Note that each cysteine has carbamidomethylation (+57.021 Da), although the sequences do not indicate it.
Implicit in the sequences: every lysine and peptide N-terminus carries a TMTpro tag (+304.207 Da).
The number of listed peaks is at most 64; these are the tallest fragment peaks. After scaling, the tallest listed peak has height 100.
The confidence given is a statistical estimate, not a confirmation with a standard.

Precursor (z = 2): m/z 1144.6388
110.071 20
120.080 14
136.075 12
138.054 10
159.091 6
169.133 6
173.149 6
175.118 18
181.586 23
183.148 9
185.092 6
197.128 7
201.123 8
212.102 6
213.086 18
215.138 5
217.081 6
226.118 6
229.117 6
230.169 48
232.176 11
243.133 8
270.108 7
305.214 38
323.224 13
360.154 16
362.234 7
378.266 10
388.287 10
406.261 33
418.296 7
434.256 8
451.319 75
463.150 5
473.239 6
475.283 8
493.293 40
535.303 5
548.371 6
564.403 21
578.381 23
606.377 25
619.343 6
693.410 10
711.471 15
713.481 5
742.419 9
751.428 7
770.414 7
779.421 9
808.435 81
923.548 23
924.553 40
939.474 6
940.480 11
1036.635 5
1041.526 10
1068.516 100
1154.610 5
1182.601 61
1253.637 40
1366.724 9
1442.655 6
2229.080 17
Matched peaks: 451.32 = y1 +K | 564.40 = y2 +L | 711.47 = y3 +F | 923.55 = y5 +PD | 1036.64 = y6 +L | 406.26 = b1 +T | 493.29 = b2 +S | 606.38 = b3 +I | 693.41 = b4 +S | 808.44 = b5 +D | 939.47 = b6 +M | 1068.52 = b7 +E | 475.28 = b2-H2O | 378.27 = a1 | 578.38 = a3 | 185.09 = internal PD-CO | 201.12 = internal SI | 213.09 = internal PD | 215.14 = internal EL-CO | 243.13 = internal EL | 360.15 = internal PDF | 463.15 = internal SDME | 473.24 = internal LPDF | 120.08 = imm(F) | 305.21 = cleaved tag
Interpretation: TSISDMELALPDFLK
Posterior probability: 99%
Mods: only the fixed ones; Explained intensity: 54%; Cleavages seen: 12 of 14; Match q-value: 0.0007; Protein match: Cartilage-associated protein (Crtap, Q9CYD3); Organism: Mus musculus

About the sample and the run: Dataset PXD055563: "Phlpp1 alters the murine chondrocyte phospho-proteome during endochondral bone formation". Material from Mus musculus was analysed. Conditions of this sample: material: chondrocytes; extract: total protein (unenriched); fraction: 09. The proteins had been digested by trypsin. Spectra from Orbitrap Fusion Lumos.